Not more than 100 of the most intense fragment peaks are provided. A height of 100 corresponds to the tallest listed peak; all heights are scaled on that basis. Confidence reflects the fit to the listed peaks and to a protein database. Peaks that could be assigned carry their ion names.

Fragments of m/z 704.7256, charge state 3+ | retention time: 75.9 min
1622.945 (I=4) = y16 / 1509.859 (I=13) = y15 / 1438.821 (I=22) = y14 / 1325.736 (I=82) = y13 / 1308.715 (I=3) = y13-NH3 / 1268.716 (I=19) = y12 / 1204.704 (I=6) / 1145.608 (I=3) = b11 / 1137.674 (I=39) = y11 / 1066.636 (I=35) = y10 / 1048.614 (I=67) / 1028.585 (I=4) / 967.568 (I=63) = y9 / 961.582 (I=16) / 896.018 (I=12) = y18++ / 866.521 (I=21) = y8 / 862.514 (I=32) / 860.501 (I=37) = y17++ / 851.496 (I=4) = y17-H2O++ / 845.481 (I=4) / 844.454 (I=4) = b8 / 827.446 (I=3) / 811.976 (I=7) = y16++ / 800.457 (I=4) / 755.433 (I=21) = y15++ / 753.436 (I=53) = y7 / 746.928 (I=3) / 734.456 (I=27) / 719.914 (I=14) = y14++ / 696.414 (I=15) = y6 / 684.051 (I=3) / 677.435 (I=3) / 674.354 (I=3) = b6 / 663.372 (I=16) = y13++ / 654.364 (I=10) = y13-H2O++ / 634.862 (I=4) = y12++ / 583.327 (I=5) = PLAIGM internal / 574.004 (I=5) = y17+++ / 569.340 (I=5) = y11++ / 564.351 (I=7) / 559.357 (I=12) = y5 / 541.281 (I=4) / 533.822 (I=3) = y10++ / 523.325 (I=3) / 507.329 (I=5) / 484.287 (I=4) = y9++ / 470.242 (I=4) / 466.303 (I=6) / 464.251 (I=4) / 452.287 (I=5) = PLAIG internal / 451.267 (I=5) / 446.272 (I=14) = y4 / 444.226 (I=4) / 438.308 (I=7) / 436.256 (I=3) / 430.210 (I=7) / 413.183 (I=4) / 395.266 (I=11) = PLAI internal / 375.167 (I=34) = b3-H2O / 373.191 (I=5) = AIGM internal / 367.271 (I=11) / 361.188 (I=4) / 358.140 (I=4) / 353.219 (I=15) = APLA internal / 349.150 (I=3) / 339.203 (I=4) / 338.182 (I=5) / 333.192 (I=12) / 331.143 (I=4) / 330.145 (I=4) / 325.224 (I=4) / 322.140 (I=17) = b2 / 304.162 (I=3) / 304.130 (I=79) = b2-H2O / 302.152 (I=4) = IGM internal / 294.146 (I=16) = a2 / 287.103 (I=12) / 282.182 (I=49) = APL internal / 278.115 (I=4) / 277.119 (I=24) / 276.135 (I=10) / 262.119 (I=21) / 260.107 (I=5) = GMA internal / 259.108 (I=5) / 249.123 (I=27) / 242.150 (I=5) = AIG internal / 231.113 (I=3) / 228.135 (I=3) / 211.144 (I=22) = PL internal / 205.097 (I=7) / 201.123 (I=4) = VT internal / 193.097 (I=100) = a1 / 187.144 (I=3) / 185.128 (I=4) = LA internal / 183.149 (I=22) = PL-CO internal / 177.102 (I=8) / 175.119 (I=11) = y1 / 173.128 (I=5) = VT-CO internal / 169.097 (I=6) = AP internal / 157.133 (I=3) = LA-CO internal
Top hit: [Carbamidomethyl]-YTAPLAIGMAVTLGHLGTIR
Certainty: weak

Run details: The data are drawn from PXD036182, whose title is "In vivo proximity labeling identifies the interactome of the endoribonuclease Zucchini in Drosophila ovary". Organism(s): Drosophila melanogaster. Sample conditions: material: ovary; genotype: transgenic Zucchini-TurboID; treatment: bait: Zucchini-TurboID; extract: streptavidin-enriched biotinylated peptides. Enzyme: trypsin. The fragmentation method was HCD, and the measurements were made on Orbitrap Eclipse.